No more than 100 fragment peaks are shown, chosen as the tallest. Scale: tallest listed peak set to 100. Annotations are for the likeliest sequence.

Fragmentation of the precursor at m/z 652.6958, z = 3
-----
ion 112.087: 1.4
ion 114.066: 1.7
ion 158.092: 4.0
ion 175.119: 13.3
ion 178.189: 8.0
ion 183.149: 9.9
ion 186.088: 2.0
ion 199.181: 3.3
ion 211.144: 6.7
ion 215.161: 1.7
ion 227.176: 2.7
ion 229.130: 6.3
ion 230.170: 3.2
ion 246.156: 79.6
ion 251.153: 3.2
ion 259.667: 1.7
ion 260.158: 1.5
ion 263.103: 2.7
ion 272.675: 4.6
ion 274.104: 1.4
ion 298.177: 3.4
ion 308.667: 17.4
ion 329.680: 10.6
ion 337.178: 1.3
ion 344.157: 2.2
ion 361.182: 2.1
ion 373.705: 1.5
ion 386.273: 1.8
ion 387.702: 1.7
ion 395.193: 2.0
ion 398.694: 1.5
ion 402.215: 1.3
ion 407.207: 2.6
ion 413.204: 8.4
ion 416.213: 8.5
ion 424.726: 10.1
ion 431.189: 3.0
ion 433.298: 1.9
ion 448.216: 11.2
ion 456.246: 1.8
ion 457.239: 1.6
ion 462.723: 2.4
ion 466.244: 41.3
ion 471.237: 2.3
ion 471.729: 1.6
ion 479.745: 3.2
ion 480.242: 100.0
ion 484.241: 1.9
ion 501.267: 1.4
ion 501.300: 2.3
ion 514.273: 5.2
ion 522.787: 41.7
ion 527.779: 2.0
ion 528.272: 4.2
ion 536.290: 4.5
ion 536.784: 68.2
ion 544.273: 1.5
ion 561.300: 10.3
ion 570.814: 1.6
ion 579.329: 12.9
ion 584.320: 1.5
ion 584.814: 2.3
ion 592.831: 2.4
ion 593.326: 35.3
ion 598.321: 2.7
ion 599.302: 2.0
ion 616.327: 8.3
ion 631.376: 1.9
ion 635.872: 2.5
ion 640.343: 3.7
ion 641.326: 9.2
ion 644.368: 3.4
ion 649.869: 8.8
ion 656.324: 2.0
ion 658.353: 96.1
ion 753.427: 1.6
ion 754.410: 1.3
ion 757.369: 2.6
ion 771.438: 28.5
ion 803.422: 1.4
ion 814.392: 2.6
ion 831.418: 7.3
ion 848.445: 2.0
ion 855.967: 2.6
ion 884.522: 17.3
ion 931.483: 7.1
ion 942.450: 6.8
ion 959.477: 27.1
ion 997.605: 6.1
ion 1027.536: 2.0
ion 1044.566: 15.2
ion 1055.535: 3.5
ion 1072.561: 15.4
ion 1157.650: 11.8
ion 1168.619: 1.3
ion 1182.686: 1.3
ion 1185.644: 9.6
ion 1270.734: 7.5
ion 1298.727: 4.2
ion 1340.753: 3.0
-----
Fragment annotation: 175.119 = y(1) +R, 246.156 = y(2) +A, 361.182 = y(3) +D, 448.216 = y(4) +S, 561.300 = y(5) +L, 658.353 = y(6) +P, 329.680 = y(6)++, 771.438 = y(7) +L, 884.522 = y(8) +L, 997.605 = y(9) +L, 1182.686 = y(11) +GQ, 1340.753 = y(13) +GT, 386.273 = b(1) +[TMT6plex]-R, 501.300 = b(2) +D, 251.153 = b(2)++, 616.327 = b(3) +D, 308.667 = b(3)++, 337.178 = b(4)++ +G, 387.702 = b(5)++ +T, 831.418 = b(6) +G, 416.213 = b(6)++, 959.477 = b(7) +Q, 480.242 = b(7)++, 1072.561 = b(8) +L, 536.784 = b(8)++, 1185.644 = b(9) +L, 593.326 = b(9)++, 1298.727 = b(10) +L, 649.869 = b(10)++, 855.967 = b(14)++, 158.092 = y(1)-NH3, 229.130 = y(2)-NH3, 344.157 = y(3)-NH3, 431.189 = y(4)-NH3, 544.273 = y(5)-NH3, 640.343 = y(6)-H2O, 641.326 = y(6)-NH3, 753.427 = y(7)-H2O, 754.410 = y(7)-NH3, 598.321 = b(3)-H2O, 599.302 = b(3)-NH3, 656.324 = b(4)-NH3, 757.369 = b(5)-NH3, 814.392 = b(6)-NH3, 407.207 = b(6)-H2O++, 942.450 = b(7)-NH3, 471.237 = b(7)-H2O++, 471.729 = b(7)-NH3++, 1055.535 = b(8)-NH3, 527.779 = b(8)-H2O++, 528.272 = b(8)-NH3++, 1168.619 = b(9)-NH3, 584.320 = b(9)-H2O++, 584.814 = b(9)-NH3++, 803.422 = a(6), 931.483 = a(7), 1044.566 = a(8), 1157.650 = a(9), 1270.734 = a(10), 183.149 = int(LP-CO), 186.088 = int(GQ), 199.181 = int(LL-CO), 211.144 = int(LP), 227.176 = int(LL), 274.104 = int(DGT), 298.177 = int(PLS), 413.204 = int(PLSD), 484.241 = int(PLSDA), 112.087 = Imm-R-NH3, 230.170 = whole tag
Plausible peptides:
* [TMT6plex]-RDDGTGQLLLPLSDAR, probability 0.99
Mass error: +0.9 ppm
Intensity explained: 82%
Cleavages seen: 15 of 15

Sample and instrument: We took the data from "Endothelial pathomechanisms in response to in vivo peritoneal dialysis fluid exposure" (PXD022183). Organism(s): Homo sapiens. Enzyme: trypsin. Instrument used: Q Exactive. Fragmentation used: HCD.